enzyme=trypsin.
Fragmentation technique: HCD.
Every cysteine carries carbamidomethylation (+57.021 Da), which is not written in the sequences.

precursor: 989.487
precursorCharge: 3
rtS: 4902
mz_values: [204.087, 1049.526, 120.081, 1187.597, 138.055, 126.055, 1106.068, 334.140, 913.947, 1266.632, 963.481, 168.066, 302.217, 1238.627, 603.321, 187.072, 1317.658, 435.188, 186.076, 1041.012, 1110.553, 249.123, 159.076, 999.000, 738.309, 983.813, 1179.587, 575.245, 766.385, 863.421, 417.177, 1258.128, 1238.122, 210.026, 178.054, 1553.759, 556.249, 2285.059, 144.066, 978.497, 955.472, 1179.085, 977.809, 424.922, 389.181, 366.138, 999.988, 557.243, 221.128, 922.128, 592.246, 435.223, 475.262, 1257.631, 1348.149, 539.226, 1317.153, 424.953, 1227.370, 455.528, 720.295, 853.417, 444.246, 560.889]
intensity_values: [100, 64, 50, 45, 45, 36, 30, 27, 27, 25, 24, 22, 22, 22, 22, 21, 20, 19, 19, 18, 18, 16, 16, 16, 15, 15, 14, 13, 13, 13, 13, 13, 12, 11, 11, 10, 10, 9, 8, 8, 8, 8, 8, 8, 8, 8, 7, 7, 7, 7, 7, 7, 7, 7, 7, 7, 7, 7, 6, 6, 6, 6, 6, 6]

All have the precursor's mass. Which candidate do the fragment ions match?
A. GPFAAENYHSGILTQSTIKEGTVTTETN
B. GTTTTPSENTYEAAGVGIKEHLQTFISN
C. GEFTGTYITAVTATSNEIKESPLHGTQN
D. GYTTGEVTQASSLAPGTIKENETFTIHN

The answer is C. Ion matches (b and y): 0 for A, 2 for B, 18 for C and 1 for D.

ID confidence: 99%
Identified fragments: 556.249 -> y5 | 766.385 -> y7 | 853.417 -> y8 | 1110.553 -> y10 | 1553.759 -> y14 | 863.421 -> y16++ | 913.947 -> y17++ | 963.481 -> y18++ | 999.000 -> y19++ | 1049.526 -> y20++ | 1106.068 -> y21++ | 1187.597 -> y22++ | 1238.122 -> y23++ | 1266.632 -> y24++ | 1317.153 -> y25++ | 187.072 -> b2 | 334.140 -> b3 | 435.188 -> b4 | 539.226 -> y5-NH3 | 603.321 -> y11-H2O++ | 1041.012 -> y20-NH3++ | 1179.085 -> y22-NH3++ | 1257.631 -> y24-H2O++ | 1258.128 -> y24-NH3++ | 417.177 -> b4-H2O | 575.245 -> b6-H2O | 738.309 -> b7-H2O | 159.076 -> a2 | 983.813 -> p-NH3+++ | 221.128 -> int. FT-CO | 249.123 -> int. FT | 435.223 -> int. GTYI | 120.081 -> immonium F | 1179.587 -> y22-NH3++ isotope | 1238.627 -> y23++ isotope | 1317.658 -> y25++ isotope